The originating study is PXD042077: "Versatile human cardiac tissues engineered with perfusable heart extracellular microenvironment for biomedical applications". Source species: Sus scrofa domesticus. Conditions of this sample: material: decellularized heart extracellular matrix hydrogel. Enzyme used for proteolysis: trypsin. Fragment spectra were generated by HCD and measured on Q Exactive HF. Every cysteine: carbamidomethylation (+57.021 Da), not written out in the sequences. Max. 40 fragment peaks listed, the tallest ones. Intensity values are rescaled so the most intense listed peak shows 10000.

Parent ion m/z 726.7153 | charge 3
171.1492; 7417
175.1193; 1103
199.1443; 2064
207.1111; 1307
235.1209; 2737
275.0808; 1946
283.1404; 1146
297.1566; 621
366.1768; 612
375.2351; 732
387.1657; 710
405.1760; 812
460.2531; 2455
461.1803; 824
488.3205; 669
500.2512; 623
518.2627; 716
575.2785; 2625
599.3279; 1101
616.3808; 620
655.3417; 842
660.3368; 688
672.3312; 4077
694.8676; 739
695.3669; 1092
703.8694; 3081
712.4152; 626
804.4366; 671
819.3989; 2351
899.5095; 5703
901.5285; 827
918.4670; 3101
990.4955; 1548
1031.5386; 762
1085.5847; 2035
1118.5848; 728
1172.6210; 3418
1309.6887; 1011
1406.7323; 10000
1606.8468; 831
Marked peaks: 175.1193 y1 +R | 375.2351 y3 +SL | 488.3205 y4 +I | 616.3808 y5 +Q | 899.5095 y7 +PW | 1085.5847 y8 +W | 1172.6210 y9 +S | 1309.6887 y10 +H | 655.3417 y10 2+ | 1406.7323 y11 +P | 703.8694 y11 2+ | 1606.8468 y13 +SI | 990.4955 y17 2+ | 199.1443 b2 +VV | 694.8676 y11-H2O 2+ | 171.1492 a2 | 235.1209 int. PH | 275.0808 int. GGC | 695.3669 y11-H2O 2+ isotope
Rank 1: VVGGCVSIPHSWPWQISLR
Confidence in the match: 99%
Modified residues: only the fixed ones
Calculated monoisotopic mass: 2177.1204 Da
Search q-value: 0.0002